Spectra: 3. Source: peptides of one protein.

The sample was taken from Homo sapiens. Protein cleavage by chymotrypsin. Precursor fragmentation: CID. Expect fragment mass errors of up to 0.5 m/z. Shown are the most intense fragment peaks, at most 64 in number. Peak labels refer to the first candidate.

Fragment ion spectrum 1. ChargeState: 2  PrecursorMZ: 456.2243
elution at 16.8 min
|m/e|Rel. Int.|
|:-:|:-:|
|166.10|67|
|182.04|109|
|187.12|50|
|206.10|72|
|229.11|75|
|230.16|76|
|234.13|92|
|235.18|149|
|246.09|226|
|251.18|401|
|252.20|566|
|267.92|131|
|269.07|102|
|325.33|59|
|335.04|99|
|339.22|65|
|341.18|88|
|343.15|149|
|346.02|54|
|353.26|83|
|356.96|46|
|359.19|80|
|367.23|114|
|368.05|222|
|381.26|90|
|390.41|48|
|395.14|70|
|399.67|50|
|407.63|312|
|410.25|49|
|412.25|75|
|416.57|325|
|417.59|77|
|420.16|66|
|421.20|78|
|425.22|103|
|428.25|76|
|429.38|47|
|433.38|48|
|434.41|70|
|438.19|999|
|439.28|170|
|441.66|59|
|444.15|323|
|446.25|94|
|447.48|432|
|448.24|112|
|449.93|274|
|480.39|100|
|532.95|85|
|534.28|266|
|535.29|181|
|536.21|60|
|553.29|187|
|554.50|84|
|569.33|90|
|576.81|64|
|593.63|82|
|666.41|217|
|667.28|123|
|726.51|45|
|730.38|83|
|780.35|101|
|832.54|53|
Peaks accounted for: 182.04 y1; 229.11 b2-17; 246.09 b2; 269.07 y2; 341.18 b3-18; 359.19 b3; 425.22 y3; 447.48 p-18(2+); 553.29 y4; 666.41 y5; 667.28 y5 iso1; 730.38 b6; 780.35 y6
Suggested sequence: MNLQRSY (firm)

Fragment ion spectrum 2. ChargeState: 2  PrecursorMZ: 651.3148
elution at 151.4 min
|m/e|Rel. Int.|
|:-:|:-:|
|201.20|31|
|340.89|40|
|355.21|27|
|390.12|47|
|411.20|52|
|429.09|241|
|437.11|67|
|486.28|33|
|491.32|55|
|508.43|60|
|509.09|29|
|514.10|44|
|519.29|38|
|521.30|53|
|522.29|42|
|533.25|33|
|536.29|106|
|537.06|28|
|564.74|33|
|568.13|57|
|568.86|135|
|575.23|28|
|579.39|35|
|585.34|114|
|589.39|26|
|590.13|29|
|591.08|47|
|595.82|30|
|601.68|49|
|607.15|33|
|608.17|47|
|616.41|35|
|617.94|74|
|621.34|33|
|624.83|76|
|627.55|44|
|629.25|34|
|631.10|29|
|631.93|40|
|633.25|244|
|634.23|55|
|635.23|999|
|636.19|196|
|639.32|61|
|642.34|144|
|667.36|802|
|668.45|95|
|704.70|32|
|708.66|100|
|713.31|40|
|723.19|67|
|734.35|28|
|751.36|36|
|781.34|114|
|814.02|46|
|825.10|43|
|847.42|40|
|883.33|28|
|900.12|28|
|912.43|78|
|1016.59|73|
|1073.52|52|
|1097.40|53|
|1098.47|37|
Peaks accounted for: 390.12 y3; 437.11 b4-18; 521.30 y4; 635.23 y5; 636.19 y5 iso1; 639.32 a6; 642.34 p-18(2+); 667.36 b6; 668.45 b6 iso1; 734.35 y6; 781.34 b7; 847.42 y7; 912.43 b8; 1073.52 y9
Suggested sequence: DIPELVNMGQW (firm)

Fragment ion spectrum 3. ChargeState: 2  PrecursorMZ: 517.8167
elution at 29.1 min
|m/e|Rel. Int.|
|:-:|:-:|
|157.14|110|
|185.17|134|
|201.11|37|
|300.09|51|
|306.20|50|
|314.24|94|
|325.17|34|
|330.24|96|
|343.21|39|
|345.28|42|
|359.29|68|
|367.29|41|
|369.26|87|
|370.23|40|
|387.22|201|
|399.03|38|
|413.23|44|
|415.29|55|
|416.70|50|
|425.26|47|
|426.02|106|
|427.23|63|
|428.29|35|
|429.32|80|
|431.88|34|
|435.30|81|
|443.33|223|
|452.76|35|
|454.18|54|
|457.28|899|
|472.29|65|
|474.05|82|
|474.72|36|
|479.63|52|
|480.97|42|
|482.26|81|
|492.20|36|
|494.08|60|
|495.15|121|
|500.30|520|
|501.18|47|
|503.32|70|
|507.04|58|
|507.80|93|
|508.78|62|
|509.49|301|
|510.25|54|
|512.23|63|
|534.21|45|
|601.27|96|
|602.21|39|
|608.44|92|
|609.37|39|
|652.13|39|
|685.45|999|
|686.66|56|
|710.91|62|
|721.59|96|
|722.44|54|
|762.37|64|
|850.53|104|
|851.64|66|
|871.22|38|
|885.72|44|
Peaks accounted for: 157.14 a2; 185.17 b2; 314.24 b3; 367.29 y3; 426.02 y7(2+); 482.26 y8(2+); 608.44 y5; 609.37 y5 iso1; 721.59 y6; 722.44 y6 iso1; 850.53 y7; 851.64 y7 iso1
Suggested sequence: ALELIKKGY (firm)

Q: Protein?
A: Complement C3 (C3, P01024).